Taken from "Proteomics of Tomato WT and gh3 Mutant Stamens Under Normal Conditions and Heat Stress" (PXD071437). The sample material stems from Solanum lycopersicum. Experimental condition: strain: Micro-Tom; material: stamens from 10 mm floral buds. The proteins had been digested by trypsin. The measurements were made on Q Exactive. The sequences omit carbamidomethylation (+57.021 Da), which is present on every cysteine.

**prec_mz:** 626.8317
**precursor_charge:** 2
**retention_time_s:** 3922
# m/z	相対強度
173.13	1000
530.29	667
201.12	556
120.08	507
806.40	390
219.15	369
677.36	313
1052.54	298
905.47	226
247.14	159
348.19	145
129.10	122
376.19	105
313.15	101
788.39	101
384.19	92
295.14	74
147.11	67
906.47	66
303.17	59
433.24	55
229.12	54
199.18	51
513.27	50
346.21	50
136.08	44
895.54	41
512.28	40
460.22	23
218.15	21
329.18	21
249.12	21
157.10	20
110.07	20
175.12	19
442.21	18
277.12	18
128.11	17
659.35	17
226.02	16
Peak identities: 147.11 is y(1) +K; 218.15 is y(2) +A; 346.21 is y(3) +Q; 433.24 is y(4) +S; 530.29 is y(5) +P; 677.36 is y(6) +F; 806.40 is y(7) +E; 905.47 is y(8) +V; 1052.54 is y(9) +F; 201.12 is b(2) +TV; 348.19 is b(3) +F; 129.10 is y(1)-18; 329.18 is y(3)-17; 512.28 is y(5)-18; 513.27 is y(5)-17; 659.35 is y(6)-18; 788.39 is y(7)-18; 173.13 is a(2); 219.15 is internal-VF-28; 229.12 is internal-VE; 247.14 is internal-VF; 249.12 is internal-EF-28; 277.12 is internal-EF; 295.14 is internal-PSQ-18; 313.15 is internal-PSQ; 376.19 is internal-FVE; 384.19 is internal-PSQA; 460.22 is internal-FPSQ; 120.08 is imm F
Proposed peptide: TVFVEFPSQAK (99%)
PTMs: none; Chemical formula: C59H89N13O17; Calculated mass: 1251.6499 Da; Error: -0.9 ppm; Bonds covered: 9 of 10; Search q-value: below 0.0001; Source protein: Uncharacterized protein (A0A3Q7IS18); Order not shown by the fragments: T1-V2